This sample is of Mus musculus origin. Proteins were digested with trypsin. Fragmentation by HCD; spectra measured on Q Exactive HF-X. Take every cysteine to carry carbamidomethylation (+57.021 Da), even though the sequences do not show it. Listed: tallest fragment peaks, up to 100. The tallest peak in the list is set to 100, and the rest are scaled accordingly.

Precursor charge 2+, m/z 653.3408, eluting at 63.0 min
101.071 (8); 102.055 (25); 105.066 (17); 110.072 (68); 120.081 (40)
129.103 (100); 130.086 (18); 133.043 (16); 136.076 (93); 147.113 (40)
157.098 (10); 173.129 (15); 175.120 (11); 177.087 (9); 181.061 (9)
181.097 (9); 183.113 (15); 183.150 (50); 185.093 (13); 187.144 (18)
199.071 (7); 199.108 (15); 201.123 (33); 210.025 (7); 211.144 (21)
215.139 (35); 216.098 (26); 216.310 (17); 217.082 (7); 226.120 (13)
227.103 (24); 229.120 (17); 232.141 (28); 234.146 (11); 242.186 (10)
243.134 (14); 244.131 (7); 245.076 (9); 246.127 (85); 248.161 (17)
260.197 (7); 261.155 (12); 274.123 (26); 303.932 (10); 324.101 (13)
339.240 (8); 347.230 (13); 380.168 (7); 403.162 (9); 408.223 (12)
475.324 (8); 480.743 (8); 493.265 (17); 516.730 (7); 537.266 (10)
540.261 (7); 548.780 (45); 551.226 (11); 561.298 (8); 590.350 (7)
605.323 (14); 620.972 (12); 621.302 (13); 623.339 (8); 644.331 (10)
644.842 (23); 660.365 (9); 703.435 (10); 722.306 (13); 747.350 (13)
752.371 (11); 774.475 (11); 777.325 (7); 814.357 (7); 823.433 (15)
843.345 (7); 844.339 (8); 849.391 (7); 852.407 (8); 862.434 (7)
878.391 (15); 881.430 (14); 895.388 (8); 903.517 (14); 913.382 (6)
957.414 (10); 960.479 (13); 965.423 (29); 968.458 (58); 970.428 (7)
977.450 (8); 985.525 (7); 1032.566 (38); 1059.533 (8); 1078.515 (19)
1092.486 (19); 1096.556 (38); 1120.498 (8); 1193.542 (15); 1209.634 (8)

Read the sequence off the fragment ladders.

Precursor at m/z 653.3408 and 2+, hence neutral mass 1304.667 Da.

We read the y series from the C-terminus, starting from water plus a proton (19.018):
y1 147.113: +128.095 = K
y2 234.146: +87.033 = S
y3 347.230: +113.084 = L/I
y4 475.324: +128.094 = K
y5 590.350: +115.026 = D
y6 703.435: +113.085 = L/I
y7 774.475: +71.040 = A
y8 903.517: +129.042 = E
y9 1032.566: +129.049 = E
Last y -> MH+ (whole peptide): 273.11 = a gap, perhaps C(+57.02) + L/I, or S + W

b series, reading in from the N-terminus, initial value a proton (1.007):
b2 274.123: +273.116 = a gap, perhaps C(+57.02) + L/I, or S + W
b3 403.162: +129.039 = E

These singly charged ions give only part of the sequence: [273.116 Da]EEALDKLSK. I and L are not distinguished.

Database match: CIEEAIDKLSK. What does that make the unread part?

The gap of 273.116 is C(cam)I, calculated 273.115.
Peptide mass: 1304.665 Da (calculated).

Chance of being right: 0.99
Explained peaks: 102.055 = imm(E) | 129.103 = y1-H2O | 130.086 = y1-NH3 | 133.043 = a1 | 147.113 = y1 | 234.146 = y2 | 246.127 = a2 | 274.123 = b2 | 347.230 = y3 | 403.162 = b3 | 475.324 = y4 | 590.350 = y5 | 644.331 = prec-H2O(2+) | 703.435 = y6 | 774.475 = y7 | 903.517 = y8 | 1032.566 = y9
Probably co-isolated: EVLSMDDEIQK, charge 2, m/z 653.81; its peaks: 229.120 = b2 | 747.350 = y6 | 878.391 = y7 | 965.423 = y8 | 1078.515 = y9